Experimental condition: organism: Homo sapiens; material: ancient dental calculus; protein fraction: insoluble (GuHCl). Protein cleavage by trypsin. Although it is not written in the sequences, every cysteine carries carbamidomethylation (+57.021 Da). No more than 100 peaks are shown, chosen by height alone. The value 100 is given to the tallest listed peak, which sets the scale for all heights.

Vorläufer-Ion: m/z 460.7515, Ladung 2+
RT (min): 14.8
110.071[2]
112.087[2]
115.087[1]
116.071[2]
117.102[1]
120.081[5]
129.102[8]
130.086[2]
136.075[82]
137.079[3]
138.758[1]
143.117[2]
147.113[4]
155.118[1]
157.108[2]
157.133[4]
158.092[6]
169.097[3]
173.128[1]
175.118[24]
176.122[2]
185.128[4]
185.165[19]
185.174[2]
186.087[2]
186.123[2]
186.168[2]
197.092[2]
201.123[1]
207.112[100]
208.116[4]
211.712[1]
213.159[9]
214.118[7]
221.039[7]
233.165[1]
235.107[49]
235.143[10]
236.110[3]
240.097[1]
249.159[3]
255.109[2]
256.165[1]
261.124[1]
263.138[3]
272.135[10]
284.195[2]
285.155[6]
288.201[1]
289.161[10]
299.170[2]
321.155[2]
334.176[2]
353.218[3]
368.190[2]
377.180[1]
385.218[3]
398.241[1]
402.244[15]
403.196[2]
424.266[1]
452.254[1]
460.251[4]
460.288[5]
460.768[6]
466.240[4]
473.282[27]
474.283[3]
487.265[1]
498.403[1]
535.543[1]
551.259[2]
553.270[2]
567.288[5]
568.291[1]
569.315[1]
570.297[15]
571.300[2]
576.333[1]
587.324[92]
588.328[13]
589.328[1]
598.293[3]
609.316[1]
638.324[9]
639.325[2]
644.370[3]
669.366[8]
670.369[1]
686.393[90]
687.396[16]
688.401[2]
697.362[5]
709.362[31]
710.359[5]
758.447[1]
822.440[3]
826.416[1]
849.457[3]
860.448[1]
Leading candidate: AYVNAINR (likely); alternatively AYVNALNR (unlikely)
Peaks accounted for (first sequence):
| m/z | ion |
|---|---|
| 207.112 | a2 |
| 587.324 | y5 |
| 686.393 | y6 |
| 136.075 | immonium Y |
| 235.107 | b2 |
| 473.282 | y4 |
| 175.118 | y1 |
| 687.396 | y6 iso1 |
| 570.297 | y5-NH3 |
| 402.244 | y3 |
| 588.328 | y5 iso1 |
| 272.135 | y2-NH3 |
| 235.143 | YV-CO internal |
| 289.161 | y2 |
| 669.366 | y6-NH3 |
| 214.118 | VN internal |
| 285.155 | VNA internal |
| 158.092 | y1-NH3 |
| 208.116 | a2 iso1 |
| 185.128 | AI internal |
| 157.133 | AI-CO internal |
| 849.457 | y7 |
| 474.283 | y4 iso1 |
| 385.218 | y3-NH3 |
| 137.079 | immonium Y iso1 |
| 236.110 | b2 iso1 |
| 263.138 | YV internal |
| 112.087 | immonium R-NH3 |
| 186.087 | NA internal |
| 299.170 | NAI internal |
| 157.108 | y1-H2O |
| 186.123 | VN-CO internal |
| 571.300 | y5-NH3 iso1 |
| 688.401 | y6 iso2 |
| 334.176 | b3 |
| 176.122 | y1 iso1 |
| 398.241 | VNAI internal |
| 670.369 | y6-NH3 iso1 |
| 589.328 | y5 iso2 |
| 377.180 | YVN internal |